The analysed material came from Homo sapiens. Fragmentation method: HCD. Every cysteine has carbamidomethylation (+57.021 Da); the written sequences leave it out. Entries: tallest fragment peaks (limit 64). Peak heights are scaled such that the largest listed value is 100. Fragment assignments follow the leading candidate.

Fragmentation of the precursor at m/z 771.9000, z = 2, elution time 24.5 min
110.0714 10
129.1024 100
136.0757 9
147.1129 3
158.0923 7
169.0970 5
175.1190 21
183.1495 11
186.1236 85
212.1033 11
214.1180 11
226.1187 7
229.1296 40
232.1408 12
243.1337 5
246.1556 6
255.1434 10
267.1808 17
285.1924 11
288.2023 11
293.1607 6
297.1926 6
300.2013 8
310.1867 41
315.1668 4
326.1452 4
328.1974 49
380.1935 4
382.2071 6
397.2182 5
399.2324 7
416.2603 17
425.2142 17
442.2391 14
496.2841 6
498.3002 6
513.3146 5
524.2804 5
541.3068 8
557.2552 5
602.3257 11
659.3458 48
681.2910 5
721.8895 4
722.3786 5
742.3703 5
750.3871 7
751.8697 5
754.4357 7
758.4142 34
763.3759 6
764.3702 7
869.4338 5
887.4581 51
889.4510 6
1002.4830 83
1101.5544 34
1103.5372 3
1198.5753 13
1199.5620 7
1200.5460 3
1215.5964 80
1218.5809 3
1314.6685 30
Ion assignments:
- 186.1236: int. VN-CO
- 1002.4830: y10
- 1215.5964: y12
- 887.4581: y9
- 328.1974: b3
- 659.3458: y7
- 310.1867: b3-H2O
- 229.1296: b2
- 1101.5544: y11
- 758.4142: y8
- 1314.6685: y13
- 175.1190: y1
- 416.2603: y4
- 425.2142: b4-NH3
- 442.2391: b4
- 1198.5753: b12
- 232.1408: y2
- 214.1180: int. VN
- 212.1033: b2-NH3
- 602.3257: y6
- 300.2013: a3
- 541.3068: b5
- 399.2324: y4-NH3
- 158.0923: y1-NH3
- 763.3759: precursor-NH3++
- 524.2804: b5-NH3
- 513.3146: a5
- 721.8895: y14++
Rank 1: (+43.01)-GKVNVDEVGGEALGR
Est. probability: 99%
Mods: carbamylation on the N-terminus
Formula: C63H107N21O24
Calculated mass: 1541.7798 Da
Precursor mass error: +3.7 ppm
Bonds covered: 13 of 14
From protein: Hemoglobin subunit beta (HBB, P68871)
Location: 17-31
Organism: Homo sapiens
Order not fixed by the main ion series: G10-E11